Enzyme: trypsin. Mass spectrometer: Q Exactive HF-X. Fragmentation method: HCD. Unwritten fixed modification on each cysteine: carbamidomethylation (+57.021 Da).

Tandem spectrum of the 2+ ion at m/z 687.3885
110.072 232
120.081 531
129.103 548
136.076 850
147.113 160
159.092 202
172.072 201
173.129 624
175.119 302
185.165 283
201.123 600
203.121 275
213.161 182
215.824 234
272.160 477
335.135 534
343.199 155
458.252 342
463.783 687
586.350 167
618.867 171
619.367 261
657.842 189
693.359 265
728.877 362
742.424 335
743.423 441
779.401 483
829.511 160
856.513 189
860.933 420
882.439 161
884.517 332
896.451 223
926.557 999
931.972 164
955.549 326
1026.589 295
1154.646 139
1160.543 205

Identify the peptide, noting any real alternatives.
#1 GNYLPPLPLPHR (prob. 0.99)

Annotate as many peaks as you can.
110.07 [Imm-H], 136.08 [Imm-Y], 172.07 [b_2], 175.12 [y_1], 335.14 [b_3], 463.78 [y_8++], 619.37 [y_5], 829.51 [y_7], 926.56 [y_8]
Another precursor seems to contribute: SLAAYTAACQAAGAAVKPWR (3+, m/z 688.36): 201.12 [b_2], 272.16 [b_3], 343.20 [b_4], 458.25 [y_3], 586.35 [y_4], 955.55 [y_9], 1026.59 [y_10], 1154.65 [y_11]